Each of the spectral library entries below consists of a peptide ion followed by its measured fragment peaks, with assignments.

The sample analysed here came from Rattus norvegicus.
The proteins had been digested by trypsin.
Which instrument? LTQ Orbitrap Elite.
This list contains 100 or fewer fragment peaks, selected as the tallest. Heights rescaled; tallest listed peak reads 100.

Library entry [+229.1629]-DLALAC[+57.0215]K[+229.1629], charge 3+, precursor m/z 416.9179
pico 102.055 intens. 2
pico 102.140 intens. 2
pico 102.164 intens. 1
pico 110.071 intens. 5
pico 116.017 intens. 2
pico 117.864 intens. 2
pico 120.081 intens. 6
pico 133.043 intens. 8 imm. C(cam)
pico 136.076 intens. 2
pico 157.134 intens. 2 LA-CO internal
pico 173.150 intens. 2
pico 175.119 intens. 9
pico 176.159 intens. 3
pico 185.128 intens. 2 LA internal
pico 186.154 intens. 2
pico 204.081 intens. 2
pico 230.170 intens. 33 cleaved tag
pico 247.197 intens. 2
pico 248.181 intens. 2
pico 257.166 intens. 4
pico 260.144 intens. 2 y2-NH3^2
pico 268.657 intens. 11 y2^2
pico 273.212 intens. 8
pico 301.207 intens. 4
pico 303.930 intens. 2
pico 317.203 intens. 4 a1
pico 330.795 intens. 2
pico 331.217 intens. 2
pico 343.254 intens. 4
pico 344.249 intens. 5
pico 345.197 intens. 100 b1
pico 345.977 intens. 5
pico 346.975 intens. 3
pico 359.213 intens. 3
pico 359.241 intens. 3
pico 367.229 intens. 3
pico 376.276 intens. 40 y1
pico 388.239 intens. 60
pico 414.291 intens. 4
pico 429.088 intens. 5
pico 430.285 intens. 9 a2
pico 434.261 intens. 2
pico 444.588 intens. 2
pico 444.616 intens. 5
pico 445.772 intens. 8
pico 458.281 intens. 40 b2
pico 470.733 intens. 4
pico 488.747 intens. 3
pico 501.324 intens. 12 a3
pico 513.361 intens. 4
pico 528.316 intens. 4
pico 529.318 intens. 80 b3
pico 536.306 intens. 44 y2
pico 607.343 intens. 23 y3
pico 614.409 intens. 4 a4
pico 642.402 intens. 22 b4
pico 673.487 intens. 2
pico 676.488 intens. 4
pico 713.437 intens. 2 b5
Reliability: confident, 99%